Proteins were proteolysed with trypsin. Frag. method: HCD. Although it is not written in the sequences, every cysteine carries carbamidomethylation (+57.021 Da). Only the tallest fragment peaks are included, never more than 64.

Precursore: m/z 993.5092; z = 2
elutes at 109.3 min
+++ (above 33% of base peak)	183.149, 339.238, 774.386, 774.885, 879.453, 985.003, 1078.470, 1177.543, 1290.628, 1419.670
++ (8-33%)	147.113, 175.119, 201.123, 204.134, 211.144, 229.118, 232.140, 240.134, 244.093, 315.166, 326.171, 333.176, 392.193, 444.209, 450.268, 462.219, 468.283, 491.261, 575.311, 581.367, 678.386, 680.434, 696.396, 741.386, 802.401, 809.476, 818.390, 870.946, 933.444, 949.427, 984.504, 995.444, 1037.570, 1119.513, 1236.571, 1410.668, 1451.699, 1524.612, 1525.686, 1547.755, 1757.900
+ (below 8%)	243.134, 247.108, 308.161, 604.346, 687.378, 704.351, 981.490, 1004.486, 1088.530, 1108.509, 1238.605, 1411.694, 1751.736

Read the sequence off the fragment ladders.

The 2+ precursor ion, m/z 993.5092, has neutral mass 1985.004 Da.

Reading the y ions from the C-terminus, with water plus a proton (19.018) as the start:
y1 147.113: +128.095 = K
y2 204.134: +57.021 = G
y3 333.176: +129.042 = E
y4 462.219: +129.043 = E
y6 704.351: +242.132 = a gap (could be E + L/I, or K + N, in either order)
y7 818.390: +114.039 = N
y8 949.427: +131.037 = M
y9 1078.470: +129.043 = E
y10 1177.543: +99.073 = V
y11 1290.628: +113.085 = L/I
y12 1419.670: +129.042 = E
y13 1547.755: +128.085 = K
y15 1757.900: +210.145 = a gap (could be L/I + P, in either order)
Remaining mass between the last y ion and MH+: 228.11 = a gap (could be D + L/I, or E + V, or M + P, in either order)

Stepping through the b ions from the N-terminus, beginning from a proton (1.007):
b2 229.118: +228.111 = a gap (could be D + L/I, or E + V, or M + P, in either order)
b3 326.171: +97.053 = P
b ion 696.396: +370.225 = a stretch that the mass alone does not identify
b ion 809.476: +113.080 = L/I

Across the two ladders, b 326.171 to the complement of y 1547.755: 113.09 = L/I

That gives [228.111]PLKELVEMN[242.132]EEGK; these steps do not settle the rest. L stands for leucine or isoleucine, which have the same mass.

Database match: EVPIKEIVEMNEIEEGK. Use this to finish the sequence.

- EV: calculated 228.111, observed 228.111
- EI: calculated 242.127, observed 242.132
Its calculated mass is 1985.003 Da, and the precursor gives 1985.004.

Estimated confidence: 99%
Fragment matches: 147.113 y1, 204.134 y2, 333.176 y3, 462.219 y4, 704.351 y6, 818.390 y7, 949.427 y8, 1078.470 y9, 1177.543 y10, 1290.628 y11, 1419.670 y12, 1547.755 y13, 774.386 y13++, 1757.900 y15, 879.453 y15++, 229.118 b2, 326.171 b3, 696.396 b6, 809.476 b7, 315.166 y3-H2O, 444.209 y4-H2O, 870.946 y15-NH3++, 308.161 b3-H2O, 678.386 b6-H2O, 201.123 a2, 984.504 precursor-H2O++, 985.003 precursor-NH3++, 183.149 PI-CO internal, 211.144 PI internal, 243.134 EI internal, 244.093 NE internal, 339.238 PIK internal, 468.283 PIKE internal, 581.367 PIKEI internal, 680.434 PIKEIV internal, 774.885 y13++ isotope